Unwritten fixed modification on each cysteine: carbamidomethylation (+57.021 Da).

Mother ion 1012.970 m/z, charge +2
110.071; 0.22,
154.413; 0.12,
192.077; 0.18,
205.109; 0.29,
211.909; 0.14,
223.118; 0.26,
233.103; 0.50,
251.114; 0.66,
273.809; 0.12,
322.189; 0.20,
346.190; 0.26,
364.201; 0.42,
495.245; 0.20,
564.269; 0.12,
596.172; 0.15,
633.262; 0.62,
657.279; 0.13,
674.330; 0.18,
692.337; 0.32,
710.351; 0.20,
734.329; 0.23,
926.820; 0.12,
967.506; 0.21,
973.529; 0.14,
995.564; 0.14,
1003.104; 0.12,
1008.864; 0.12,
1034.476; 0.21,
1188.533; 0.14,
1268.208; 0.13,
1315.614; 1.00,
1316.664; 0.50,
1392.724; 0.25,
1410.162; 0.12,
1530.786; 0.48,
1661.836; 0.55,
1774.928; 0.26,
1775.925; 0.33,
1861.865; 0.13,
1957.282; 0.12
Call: [Acetyl]-AHLMSQPLAYHTPDCNK
Certainty: fairly high, 90%
Calculated monoisotopic mass: 2023.9244 Da
Matched intensity: 40%
Taxon: Homo sapiens
Observed mass: 2023.925 Da
Residues the ladder does not order: A1-H2, S5-Q6, P7-T12, P13-K17
Peak identities: 110.071: immonium H | 223.118: a2 | 233.103: b2-H2O | 251.114: b2 | 346.190: b3-H2O | 364.201: b3 | 495.245: b4 | 564.269: b5-H2O | 633.262: y5 | 1315.614: y11

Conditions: Source organism: Homo sapiens. The sample was digested using trypsin. Fragmentation by HCD.